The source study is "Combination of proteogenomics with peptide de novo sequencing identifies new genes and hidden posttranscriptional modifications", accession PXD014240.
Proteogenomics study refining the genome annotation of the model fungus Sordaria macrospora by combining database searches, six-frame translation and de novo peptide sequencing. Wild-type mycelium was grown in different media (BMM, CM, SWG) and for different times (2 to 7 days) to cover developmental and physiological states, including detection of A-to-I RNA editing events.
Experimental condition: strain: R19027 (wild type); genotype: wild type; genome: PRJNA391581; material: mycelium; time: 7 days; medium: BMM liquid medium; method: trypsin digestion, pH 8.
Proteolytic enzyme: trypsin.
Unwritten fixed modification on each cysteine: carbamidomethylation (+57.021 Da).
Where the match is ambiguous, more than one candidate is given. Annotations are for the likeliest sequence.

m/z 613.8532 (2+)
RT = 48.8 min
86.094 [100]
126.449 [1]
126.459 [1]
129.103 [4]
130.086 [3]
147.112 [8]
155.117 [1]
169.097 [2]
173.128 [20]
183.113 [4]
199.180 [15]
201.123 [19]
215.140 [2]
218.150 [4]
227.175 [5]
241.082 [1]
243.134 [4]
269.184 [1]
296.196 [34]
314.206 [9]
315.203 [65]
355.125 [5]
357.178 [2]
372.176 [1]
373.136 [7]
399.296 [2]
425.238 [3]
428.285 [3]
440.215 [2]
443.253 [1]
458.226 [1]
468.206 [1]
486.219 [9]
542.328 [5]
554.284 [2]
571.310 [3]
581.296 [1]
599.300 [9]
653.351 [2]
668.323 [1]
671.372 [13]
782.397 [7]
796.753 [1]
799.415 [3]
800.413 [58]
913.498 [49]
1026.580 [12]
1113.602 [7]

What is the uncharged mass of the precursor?
1225.692 Da, calculated as (m/z − 1.00728) × 2.

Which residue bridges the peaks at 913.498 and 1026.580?
Gap: 113.082 | Match: leucine or isoleucine (L/I) | Residue mass: 113.084

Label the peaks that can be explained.
147.112	y(1) +K
218.150	y(2) +A
315.203	y(3) +P
428.285	y(4) +I
542.328	y(5) +N
671.372	y(6) +E
800.413	y(7) +E
913.498	y(8) +I
1026.580	y(9) +I
1113.602	y(10) +S
201.123	b(2) +LS
314.206	b(3) +I
799.415	b(7)
129.103	y(1)-H2O
130.086	y(1)-NH3
183.113	b(2)-H2O
296.196	b(3)-H2O
782.397	b(7)-NH3
173.128	a(2)
169.097	int. PA
199.180	int. II-CO
215.140	int. IE-CO
227.175	int. II
243.134	int. IE
355.125	int. EEN-H2O
357.178	int. ENI
372.176	int. IEE
373.136	int. EEN
486.219	int. IEEN

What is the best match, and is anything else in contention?
  LSIIEENIPAK - very high, 99%

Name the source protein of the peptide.
EF-hand domain-containing protein (SMACR_08864, A0A8S8ZCP9), residues 191 to 201.

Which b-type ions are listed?
b2, b3 and b7.

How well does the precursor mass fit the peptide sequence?
Calculation gives m/z 613.8532, hence an error of 0.0 ppm.

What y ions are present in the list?
y1, y2, y3, y4, y5, y6, y7, y8, y9 and y10.